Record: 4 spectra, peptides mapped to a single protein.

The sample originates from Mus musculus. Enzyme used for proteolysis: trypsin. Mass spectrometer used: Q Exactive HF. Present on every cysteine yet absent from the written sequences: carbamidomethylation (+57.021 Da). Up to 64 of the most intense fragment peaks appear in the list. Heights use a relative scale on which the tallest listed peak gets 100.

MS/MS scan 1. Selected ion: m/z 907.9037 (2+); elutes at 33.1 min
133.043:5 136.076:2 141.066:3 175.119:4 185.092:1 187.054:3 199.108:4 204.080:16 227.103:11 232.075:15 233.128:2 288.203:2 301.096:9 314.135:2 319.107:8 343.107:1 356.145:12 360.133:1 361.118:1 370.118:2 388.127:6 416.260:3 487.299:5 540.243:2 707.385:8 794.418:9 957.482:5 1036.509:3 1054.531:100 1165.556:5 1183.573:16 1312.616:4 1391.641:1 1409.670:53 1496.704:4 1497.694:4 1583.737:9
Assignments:
m/z 1054.531: y(10)+
m/z 1409.670: y(13)+
m/z 1183.573: y(11)+
m/z 204.080: a(2)+
m/z 232.075: b(2)+
m/z 356.145: int. PEE
m/z 227.103: int. PE
m/z 794.418: y(8)+
m/z 1583.737: y(15)+
m/z 301.096: b(3)-H2O+
m/z 319.107: b(3)+
m/z 707.385: y(7)+
m/z 388.127: b(4)-H2O+
m/z 957.482: y(9)+
m/z 133.043: a(1)+
m/z 1165.556: y(11)-H2O+
m/z 487.299: y(5)+
m/z 1497.694: y(14)+ iso1
m/z 199.108: int. PE-CO
m/z 175.119: y(1)+
m/z 1496.704: y(14)+
m/z 1312.616: y(12)+
m/z 416.260: y(4)+
m/z 288.203: y(2)+
m/z 136.076: immonium Y
m/z 314.135: int. SPE
m/z 185.092: int. SP
Rank 1: CASSPEEPYSGYAGALR
Assignment confidence: 99%
Lower-ranked matches: none

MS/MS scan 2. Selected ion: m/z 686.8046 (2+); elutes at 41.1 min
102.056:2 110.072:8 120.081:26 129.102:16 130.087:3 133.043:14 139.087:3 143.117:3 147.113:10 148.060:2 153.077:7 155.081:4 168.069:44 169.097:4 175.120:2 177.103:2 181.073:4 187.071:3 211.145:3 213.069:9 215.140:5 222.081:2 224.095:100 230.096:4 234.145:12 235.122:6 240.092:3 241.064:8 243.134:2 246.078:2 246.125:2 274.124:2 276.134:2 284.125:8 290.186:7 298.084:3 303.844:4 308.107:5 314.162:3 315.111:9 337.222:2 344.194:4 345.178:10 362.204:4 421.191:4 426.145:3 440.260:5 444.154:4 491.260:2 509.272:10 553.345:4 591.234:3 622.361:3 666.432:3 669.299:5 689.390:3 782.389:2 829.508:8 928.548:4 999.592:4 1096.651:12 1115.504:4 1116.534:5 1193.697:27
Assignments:
m/z 120.081: immonium F
m/z 129.102: y(1)-H2O+
m/z 133.043: a(1)+
m/z 234.145: y(2)+
m/z 345.178: y(3)-NH3+
m/z 509.272: y(4)+
m/z 147.113: y(1)+
m/z 315.111: b(3)+
m/z 284.125: int. PGE
m/z 344.194: y(3)-H2O+
m/z 1115.504: y(9)+
m/z 362.204: y(3)+
m/z 421.191: int. FCL
m/z 230.096: a(2)+
m/z 444.154: b(4)+
m/z 426.145: b(4)-H2O+
m/z 622.361: y(5)+
m/z 130.087: y(1)-NH3+
m/z 782.389: y(6)+
m/z 491.260: y(4)-H2O+
m/z 102.056: immonium E
Rank 1: CPGEFCLFQSK
Assignment confidence: 99%
Lower-ranked matches: none

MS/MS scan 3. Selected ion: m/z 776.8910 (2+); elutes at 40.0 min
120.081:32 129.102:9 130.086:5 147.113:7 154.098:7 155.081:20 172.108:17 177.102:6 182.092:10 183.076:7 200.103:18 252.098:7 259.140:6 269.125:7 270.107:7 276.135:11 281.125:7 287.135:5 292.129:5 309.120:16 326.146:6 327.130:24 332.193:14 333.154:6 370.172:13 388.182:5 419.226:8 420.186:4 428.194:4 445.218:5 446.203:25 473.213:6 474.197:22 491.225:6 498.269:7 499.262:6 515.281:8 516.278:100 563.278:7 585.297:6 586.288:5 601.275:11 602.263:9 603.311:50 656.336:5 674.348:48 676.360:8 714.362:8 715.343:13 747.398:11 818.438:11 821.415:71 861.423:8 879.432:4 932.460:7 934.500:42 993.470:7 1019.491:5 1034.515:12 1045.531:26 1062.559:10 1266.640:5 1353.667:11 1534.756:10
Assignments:
m/z 516.278: y(5)+
m/z 821.415: y(8)+
m/z 603.311: y(6)+
m/z 674.348: y(7)+
m/z 934.500: y(9)+
m/z 120.081: immonium F
m/z 1045.531: y(10)-NH3+
m/z 327.130: b(4)-NH3+
m/z 474.197: b(5)-NH3+
m/z 200.103: b(2)+
m/z 172.108: a(2)+
m/z 332.193: y(3)+
m/z 370.172: int. PSGQ
m/z 715.343: b(7)-NH3+
m/z 601.275: b(6)-H2O+
m/z 276.135: int. FQ
m/z 1062.559: y(10)+
m/z 182.092: b(2)-H2O+
m/z 602.263: b(6)-NH3+
m/z 129.102: y(1)-H2O+
m/z 861.423: b(8)-H2O+
m/z 419.226: y(4)+
m/z 714.362: b(7)-H2O+
m/z 269.125: b(3)-H2O+
m/z 498.269: y(5)-H2O+
m/z 932.460: b(9)-H2O+
m/z 147.113: y(1)+
m/z 183.076: b(2)-NH3+
m/z 270.107: b(3)-NH3+
m/z 326.146: b(4)-H2O+
m/z 473.213: b(5)-H2O+
m/z 491.225: b(5)+
m/z 333.154: int. GFQ
m/z 259.140: a(3)+
m/z 585.297: y(6)-H2O+
m/z 1266.640: y(12)+
m/z 656.336: y(7)-H2O+
m/z 130.086: y(1)-NH3+
m/z 586.288: y(6)-NH3+
m/z 1019.491: b(10)-H2O+
m/z 287.135: b(3)+
m/z 292.129: int. SGF
m/z 879.432: b(8)+
m/z 420.186: int. SGFQ
Rank 1: QASGFQLFASPSGQK
Assignment confidence: 99%
Lower-ranked matches: none

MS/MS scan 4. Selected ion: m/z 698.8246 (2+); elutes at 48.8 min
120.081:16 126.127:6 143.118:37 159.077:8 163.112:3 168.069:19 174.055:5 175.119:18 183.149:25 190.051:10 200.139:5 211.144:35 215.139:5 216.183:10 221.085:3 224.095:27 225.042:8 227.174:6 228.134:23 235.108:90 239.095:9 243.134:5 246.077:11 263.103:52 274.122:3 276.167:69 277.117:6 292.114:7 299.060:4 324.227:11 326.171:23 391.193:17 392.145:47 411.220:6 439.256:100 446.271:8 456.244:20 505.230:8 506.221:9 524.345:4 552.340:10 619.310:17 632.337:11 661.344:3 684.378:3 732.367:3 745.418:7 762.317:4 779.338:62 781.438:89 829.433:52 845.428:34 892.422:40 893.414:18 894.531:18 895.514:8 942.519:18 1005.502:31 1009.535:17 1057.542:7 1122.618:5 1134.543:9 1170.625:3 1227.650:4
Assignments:
m/z 235.108: a(2)+
m/z 276.167: y(2)+
m/z 779.338: y(6)+
m/z 263.103: b(2)+
m/z 392.145: b(3)+
m/z 892.422: y(7)+
m/z 1005.502: y(8)+
m/z 175.119: y(1)+
m/z 391.193: y(3)+
m/z 619.310: y(5)+
m/z 120.081: immonium F
m/z 1134.543: y(9)+
m/z 506.221: y(4)+
m/z 505.230: b(4)+
Rank 1: DFELLCLDDTR
Assignment confidence: 99%
Lower-ranked matches: none

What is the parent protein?
Lactotransferrin (Ltf, P08071).

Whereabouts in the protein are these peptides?
CASSPEEPYSGYAGALR (199-215), QASGFQLFASPSGQK (300-314), DFELLCLDDTR (586-596), CPGEFCLFQSK (643-653).

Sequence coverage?
54/707 residues (8%).